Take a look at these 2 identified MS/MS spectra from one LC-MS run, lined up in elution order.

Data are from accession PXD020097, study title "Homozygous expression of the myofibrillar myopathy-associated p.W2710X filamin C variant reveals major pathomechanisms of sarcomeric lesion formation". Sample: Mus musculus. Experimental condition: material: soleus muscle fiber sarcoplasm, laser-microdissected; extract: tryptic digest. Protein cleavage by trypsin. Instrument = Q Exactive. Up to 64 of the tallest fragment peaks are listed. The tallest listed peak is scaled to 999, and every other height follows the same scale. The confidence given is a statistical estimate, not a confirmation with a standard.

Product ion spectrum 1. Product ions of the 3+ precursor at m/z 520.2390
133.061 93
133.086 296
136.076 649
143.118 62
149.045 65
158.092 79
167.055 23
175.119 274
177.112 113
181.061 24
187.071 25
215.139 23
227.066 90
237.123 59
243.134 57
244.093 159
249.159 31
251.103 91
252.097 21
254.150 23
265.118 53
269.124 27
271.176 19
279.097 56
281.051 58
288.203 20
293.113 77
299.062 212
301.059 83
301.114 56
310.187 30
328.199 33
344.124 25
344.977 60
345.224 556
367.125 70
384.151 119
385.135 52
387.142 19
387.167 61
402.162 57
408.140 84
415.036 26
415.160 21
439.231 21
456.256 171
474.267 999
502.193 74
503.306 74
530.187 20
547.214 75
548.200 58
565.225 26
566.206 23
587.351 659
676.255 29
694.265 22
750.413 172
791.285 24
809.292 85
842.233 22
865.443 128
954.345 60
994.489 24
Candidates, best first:
  DQGTYEDYLEGLR (confidence 99%)
Modified residues: none; Precursor mass error: +0.3 ppm; Intensity explained: 76%; Backbone bonds with an ion: 11 of 12; Source protein: Myosin light chain 6B (Myl6b, Q8CI43)
Annotation: Y immonium = 136.076 | y1-NH3 = 158.092 | y1 = 175.119 | int EG = 187.071 | int LE-CO = 215.139 | b2-NH3 = 227.066 | int TY-CO = 237.123 | int LE = 243.134 | b2 = 244.093 | int DY-CO = 251.103 | int TY = 265.118 | y2-NH3 = 271.176 | int DY = 279.097 | y2 = 288.203 | int YE = 293.113 | b3 = 301.114 | y3-NH3 = 328.199 | y3 = 345.224 | b4-H2O = 384.151 | b4-NH3 = 385.135 | b4 = 402.162 | int YED = 408.140 | y4-H2O = 456.256 | y4 = 474.267 | b5-H2O = 547.214 | b5-NH3 = 548.200 | b5 = 565.225 | y5 = 587.351 | b6-H2O = 676.255 | b6 = 694.265 | y6 = 750.413 | b7-H2O = 791.285 | b7 = 809.292 | y7 = 865.443 | b8-H2O = 954.345 | y8 = 994.489

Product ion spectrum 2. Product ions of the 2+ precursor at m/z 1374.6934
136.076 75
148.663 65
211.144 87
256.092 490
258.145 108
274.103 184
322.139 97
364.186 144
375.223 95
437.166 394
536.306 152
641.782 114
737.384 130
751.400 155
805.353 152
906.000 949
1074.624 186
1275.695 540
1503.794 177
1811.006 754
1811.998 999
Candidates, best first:
  DSAYVTWDPPIIDGGSPIINYVVEK (confidence 90%)
Modified residues: none; Precursor mass error: +1.0 ppm; Intensity explained: 95%; Backbone bonds with an ion: 8 of 24; Source protein: Titin (Ttn, A2ASS6)
Annotation: Y immonium = 136.076 | int PI = 211.144 | b3-H2O = 256.092 | y2-H2O = 258.145 | b3 = 274.103 | int SAY = 322.139 | int YVT = 364.186 | y3 = 375.223 | b4 = 437.166 | int PPIID = 536.306 | y6 = 751.400 | b7-H2O = 805.353 | y17^2 = 906.000 | y9 = 1074.624 | y12 = 1275.695 | y14 = 1503.794 | y17 = 1811.006 | y17 M+1 = 1811.998